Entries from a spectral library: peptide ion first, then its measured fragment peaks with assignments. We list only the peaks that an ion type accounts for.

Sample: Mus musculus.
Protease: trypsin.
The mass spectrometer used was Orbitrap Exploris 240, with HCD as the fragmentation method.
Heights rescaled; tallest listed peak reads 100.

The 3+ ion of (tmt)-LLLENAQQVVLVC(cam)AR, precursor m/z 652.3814
133.043	9	immonium C(cam)
158.092	9	y1-NH3+
175.119	21	y1+
185.165	8	int VL-CO
186.087	7	int NA
200.103	11	int AQ
200.139	6	int QV-CO
213.159	9	int VL
226.082	7	int EN-H2O
228.134	6	int QV
230.170	24	whole tag
232.074	6	int C(cam)A
244.092	6	int EN
246.156	7	y2+
257.124	8	int QQ
260.106	5	int VC(cam)
312.228	6	int VVL
315.259	7	a1+
343.254	24	b1+
389.160	16	y3-NH3+
406.186	19	y3+
456.338	59	b2+
488.227	5	y4-NH3+
505.254	38	y4+
569.422	78	b3+
618.338	57	y5+
670.469	7	a4+
698.464	89	b4+
717.406	100	y6+
784.513	9	a5+
799.449	5	y7-NH3+
812.507	84	b5+
816.475	55	y7+
855.549	9	a6+
883.544	45	b6+
927.508	11	y8-NH3+
944.533	40	y8+
983.607	6	a7+
1011.602	23	b7+
1055.566	7	y9-NH3+
1072.591	7	y9+
1139.661	6	b8+
How sure: 99%

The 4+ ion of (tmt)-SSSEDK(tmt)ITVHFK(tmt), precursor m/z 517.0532
110.071	100	immonium H
120.081	13	immonium F
230.170	55	whole tag
237.135	5	int VH
330.705	29	y3++
376.276	63	y1+
491.267	6	b3+
523.344	77	y2+
537.796	4	b6-H2O++
546.801	57	b6++
603.342	28	b7++
620.309	6	b4+
644.862	33	b8-H2O++
653.866	53	b8++
660.403	31	y3+
694.397	8	b9-H2O++
703.400	25	b9++
735.336	13	b5+
759.474	5	y4+
How sure: 99%

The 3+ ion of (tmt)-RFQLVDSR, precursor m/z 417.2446
112.087	17	immonium R-NH3
120.081	20	immonium F
158.092	22	y1-NH3+
175.119	64	y1+
193.639	7	b1++
230.170	69	whole tag
245.124	7	y2-NH3+
262.151	100	y2+
331.202	6	b3++
377.178	16	y3+
387.744	8	b4++
437.278	10	b5++
476.246	14	y4+
494.792	58	b6++
516.312	15	b2-NH3+
533.338	16	b2+
589.330	12	y5+
644.371	23	b3-NH3+
757.454	5	b4-NH3+
How sure: 99%